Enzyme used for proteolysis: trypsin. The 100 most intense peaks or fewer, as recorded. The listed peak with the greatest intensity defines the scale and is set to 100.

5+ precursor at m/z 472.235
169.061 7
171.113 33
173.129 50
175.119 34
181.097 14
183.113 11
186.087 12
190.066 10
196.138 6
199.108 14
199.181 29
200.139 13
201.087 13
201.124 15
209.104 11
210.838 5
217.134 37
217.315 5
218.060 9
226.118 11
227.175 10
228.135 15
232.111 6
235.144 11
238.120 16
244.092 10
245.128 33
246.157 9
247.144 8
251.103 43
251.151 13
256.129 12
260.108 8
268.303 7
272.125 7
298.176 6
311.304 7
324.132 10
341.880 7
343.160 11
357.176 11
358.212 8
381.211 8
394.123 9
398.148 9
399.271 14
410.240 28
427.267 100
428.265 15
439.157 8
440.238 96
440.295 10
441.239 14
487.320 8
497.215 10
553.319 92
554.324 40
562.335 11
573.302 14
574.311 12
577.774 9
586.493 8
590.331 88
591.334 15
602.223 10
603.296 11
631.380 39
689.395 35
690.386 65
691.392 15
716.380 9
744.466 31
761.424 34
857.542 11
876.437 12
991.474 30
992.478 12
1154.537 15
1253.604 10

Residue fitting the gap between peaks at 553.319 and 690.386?
The difference is 137.067, which corresponds to histidine (H), residue mass 137.059.

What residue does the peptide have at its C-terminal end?
Arginine, R.

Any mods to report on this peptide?
Reportable modification: yes; carbamidomethylation on C7.

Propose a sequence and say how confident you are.
1) KANIYVC[Carbamidomethyl]GPTVYDDAHLGHAR	very strong, 99%

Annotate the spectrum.
175.119 y1 | 246.157 y2 | 440.238 y4 | 553.319 y5 | 690.386 y6 | 761.424 y7 | 381.211 y7++ | 876.437 y8 | 991.474 y9 | 1154.537 y10 | 577.774 y10++ | 1253.604 y11 | 200.139 b2 | 427.267 b4 | 590.331 b5 | 689.395 b6 | 183.113 b2-NH3 | 410.240 b4-NH3 | 573.302 b5-NH3 | 399.271 a4 | 562.335 a5 | 171.113 int LG | 173.129 int TV-CO | 181.097 int PT-H2O | 186.087 int AN | 190.066 int C[Carbamidomethyl]G-CO | 199.108 int PT | 201.124 int TV | 209.104 int AH | 218.060 int C[Carbamidomethyl]G | 228.135 int NI | 232.111 int VC[Carbamidomethyl]-CO | 238.120 int GPT-H2O | 251.151 int HL | 256.129 int GPT | 260.108 int VC[Carbamidomethyl] | 298.176 int PTV | 324.132 int DAH | 394.123 int YDD | 439.157 int DDAH | 441.239 y4 isotope | 554.324 y5 isotope | 591.334 b5 isotope | 691.392 y6 isotope | 992.478 y9 isotope

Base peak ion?
The ion observed at m/z 427.267 is b4. It represents the first 4 residues (KANI), charge 1+.

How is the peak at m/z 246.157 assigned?
The peak at m/z 246.157 is assigned to y2, which represents the last 2 residues (AR), charge 1+.